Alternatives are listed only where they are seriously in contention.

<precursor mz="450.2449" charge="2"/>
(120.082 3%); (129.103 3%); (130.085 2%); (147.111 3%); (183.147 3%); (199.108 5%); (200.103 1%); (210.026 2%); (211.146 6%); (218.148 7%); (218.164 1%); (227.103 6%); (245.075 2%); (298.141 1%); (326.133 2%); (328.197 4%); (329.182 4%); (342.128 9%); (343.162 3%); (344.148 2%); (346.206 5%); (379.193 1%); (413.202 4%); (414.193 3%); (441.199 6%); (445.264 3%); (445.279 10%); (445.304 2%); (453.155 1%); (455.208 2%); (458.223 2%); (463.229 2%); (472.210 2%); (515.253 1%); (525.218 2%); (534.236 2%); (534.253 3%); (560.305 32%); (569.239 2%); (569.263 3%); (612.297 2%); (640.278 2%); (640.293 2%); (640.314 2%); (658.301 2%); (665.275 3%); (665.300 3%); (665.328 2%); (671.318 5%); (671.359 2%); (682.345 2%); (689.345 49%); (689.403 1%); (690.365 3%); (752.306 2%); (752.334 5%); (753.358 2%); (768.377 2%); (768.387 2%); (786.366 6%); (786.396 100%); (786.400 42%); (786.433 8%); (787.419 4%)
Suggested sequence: LPEDVQAK
Match confidence: firm
Calculated monoisotopic mass: 898.4760 Da
Intensity explained: 52%
Bond coverage: 7 of 7
Order not shown by the fragments: none
Marked peaks:
689.345 → y6
786.400 → y7
560.305 → y5
445.279 → y4
342.128 → int PED
218.148 → y2
211.146 → b2
227.103 → int PE
441.199 → int PEDV
346.206 → y3
199.108 → int PE-CO
328.197 → y3-H2O
329.182 → y3-NH3
129.103 → y1-H2O
147.111 → y1
343.162 → int DVQ
183.147 → a2
326.133 → int EDV-H2O
640.293 → int PEDVQA
130.085 → y1-NH3
245.075 → int ED
455.208 → b4
768.387 → y7-H2O
344.148 → int EDV
682.345 → b6
200.103 → int QA

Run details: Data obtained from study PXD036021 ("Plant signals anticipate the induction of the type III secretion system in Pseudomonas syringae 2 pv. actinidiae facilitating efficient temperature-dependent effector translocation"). The sample derives from Pseudomonas syringae. Culture supernatants concentrated (3 kDa), acetone precipitated, solubilized in urea/thiourea/CHAPS, trypsin digested; micro-LC C18, TripleTOF 5600+, DDA and DIA (SWATH) label-free. Enzyme used for proteolysis: trypsin. Source instrument: TripleTOF 5600.